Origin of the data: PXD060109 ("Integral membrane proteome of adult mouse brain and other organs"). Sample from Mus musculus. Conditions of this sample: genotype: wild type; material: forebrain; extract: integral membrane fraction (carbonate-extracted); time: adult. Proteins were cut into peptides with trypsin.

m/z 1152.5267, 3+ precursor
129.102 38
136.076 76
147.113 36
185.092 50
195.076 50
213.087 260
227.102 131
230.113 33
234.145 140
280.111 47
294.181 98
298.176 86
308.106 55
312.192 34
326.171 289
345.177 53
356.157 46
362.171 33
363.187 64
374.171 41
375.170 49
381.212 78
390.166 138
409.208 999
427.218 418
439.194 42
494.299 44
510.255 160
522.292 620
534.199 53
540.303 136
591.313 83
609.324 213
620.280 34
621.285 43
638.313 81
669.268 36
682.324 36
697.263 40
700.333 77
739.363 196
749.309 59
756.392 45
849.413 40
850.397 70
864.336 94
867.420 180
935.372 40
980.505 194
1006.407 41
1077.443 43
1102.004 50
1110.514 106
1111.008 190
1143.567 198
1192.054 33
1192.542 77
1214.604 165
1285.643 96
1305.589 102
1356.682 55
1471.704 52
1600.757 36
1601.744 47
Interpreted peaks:
129.102: y1-H2O
136.076: imm. Y
147.113: y1
185.092: a2
195.076: b2-H2O
213.087: b2
227.102: PE internal
230.113: QT internal
234.145: y2
280.111: C(+57.02)F-CO internal
294.181: PLT-H2O internal
298.176: a3
308.106: C(+57.02)F internal
312.192: PLT internal
326.171: b3
345.177: y3-H2O
356.157: PGSN internal
363.187: y3
374.171: FPE internal
375.170: TIC(+57.02) internal
390.166: PEY internal
409.208: b4-H2O
427.218: b4
510.255: y4
522.292: b5-H2O
534.199: C(+57.02)FPE internal
540.303: b5
621.285: y5-NH3
638.313: y5
682.324: b6-H2O
700.333: b6
739.363: y6
849.413: y7-H2O
850.397: y7-NH3
867.420: y7
980.505: y8
1102.004: y20-NH3²⁺
1110.514: y20²⁺
1111.008: y20²⁺ iso1
1143.567: y9
1214.604: y10
1285.643: y11
1356.682: y12
1471.704: y13
1600.757: y14
Putative peptide: (+27.99)-SPLTIC(+57.02)FPEYPGSNTYEDAAAYIQTQFESK, 0.90
Modifications: formylation on the N-terminus and carbamidomethylation on C6 | Monoisotopic mass: 3454.5551 Da | Precursor error: +0.9 ppm | Explained intensity: 84% | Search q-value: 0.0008 | Protein's organism: Mus musculus | Order not fixed by the main ion series: S1-P2, F7-Y10, P11-Y16